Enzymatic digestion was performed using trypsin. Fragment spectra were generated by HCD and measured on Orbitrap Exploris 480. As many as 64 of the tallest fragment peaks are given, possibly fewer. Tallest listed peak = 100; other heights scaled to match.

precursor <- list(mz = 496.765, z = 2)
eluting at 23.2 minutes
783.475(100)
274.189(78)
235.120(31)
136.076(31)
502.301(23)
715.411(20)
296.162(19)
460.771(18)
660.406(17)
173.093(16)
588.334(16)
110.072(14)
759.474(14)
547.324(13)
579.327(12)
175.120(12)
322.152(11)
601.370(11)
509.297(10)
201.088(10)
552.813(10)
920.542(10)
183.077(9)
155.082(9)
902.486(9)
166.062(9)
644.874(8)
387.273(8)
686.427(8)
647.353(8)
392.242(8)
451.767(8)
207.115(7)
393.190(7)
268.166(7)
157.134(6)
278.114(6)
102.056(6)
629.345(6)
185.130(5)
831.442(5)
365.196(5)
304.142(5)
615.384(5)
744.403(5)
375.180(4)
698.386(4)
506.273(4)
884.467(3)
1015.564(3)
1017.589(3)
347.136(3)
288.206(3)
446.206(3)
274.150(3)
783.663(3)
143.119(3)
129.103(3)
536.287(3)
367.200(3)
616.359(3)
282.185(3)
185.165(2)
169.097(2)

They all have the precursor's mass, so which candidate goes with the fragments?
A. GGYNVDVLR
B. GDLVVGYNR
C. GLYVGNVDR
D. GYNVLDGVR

Answer: A
The b and y ions that match come to 7 for A, 1 for B, 1 for C and 2 for D.

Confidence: confident, 99%
Peak identities: 136.08 [imm. Y] | 502.30 [y4] | 715.41 [y6] | 175.12 [y1] | 601.37 [y5] | 387.27 [y3] | 278.11 [b3] | 698.39 [y6-NH3] | 288.21 [y2]
Another precursor seems to contribute: EALASPHPAIIDVR (3+, m/z 496.95): 201.09 [b2] | 274.19 [y2] | 615.38 [y5] | 686.43 [y6] | 783.48 [y7] | 920.54 [y8] | 1017.59 [y9]